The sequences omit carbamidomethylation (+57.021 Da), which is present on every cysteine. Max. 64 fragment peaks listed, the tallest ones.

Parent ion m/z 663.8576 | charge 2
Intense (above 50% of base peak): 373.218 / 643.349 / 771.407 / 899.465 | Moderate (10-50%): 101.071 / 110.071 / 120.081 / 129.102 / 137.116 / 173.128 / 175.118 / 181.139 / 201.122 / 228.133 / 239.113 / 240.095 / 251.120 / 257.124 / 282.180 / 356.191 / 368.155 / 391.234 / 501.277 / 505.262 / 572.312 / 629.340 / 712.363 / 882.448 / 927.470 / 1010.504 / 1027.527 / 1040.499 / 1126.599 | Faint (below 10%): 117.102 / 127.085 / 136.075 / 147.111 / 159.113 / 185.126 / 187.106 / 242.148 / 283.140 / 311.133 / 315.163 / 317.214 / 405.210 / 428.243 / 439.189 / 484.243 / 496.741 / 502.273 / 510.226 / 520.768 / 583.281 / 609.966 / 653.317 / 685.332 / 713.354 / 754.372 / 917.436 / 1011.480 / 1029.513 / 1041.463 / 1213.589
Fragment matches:
175.118,y1 +R
373.218,y3 +PT
501.277,y4 +Q
572.312,y5 +A
643.349,y6 +A
771.407,y7 +Q
899.465,y8 +Q
1027.527,y9 +Q
1126.599,y10 +V
201.122,b2 +LS
356.191,y3-NH3
1010.504,y9-NH3
505.262,y9-H2O²⁺
282.180,b3-H2O
173.128,a2
159.113,SV-CO internal
187.106,SV internal
228.133,VQ internal
257.124,QQ internal
315.163,SVQ internal
101.071,imm(Q)
Candidate sequences:
1) LSVQQQAAQPTR - 99%
Mods: none
Elemental formula: C55H95N19O19
Mass error: -3.4 ppm
Intensity explained: 58%
Protein match: YTH domain-containing family protein 2 (YTHDF2, Q9Y5A9)
Species: Homo sapiens
Precursor neutral mass: 1325.701 Da
Order not shown by the fragments: L1-S2, P10-T11

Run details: The sample comes from Homo sapiens. For these spectra the fragmentation method was HCD.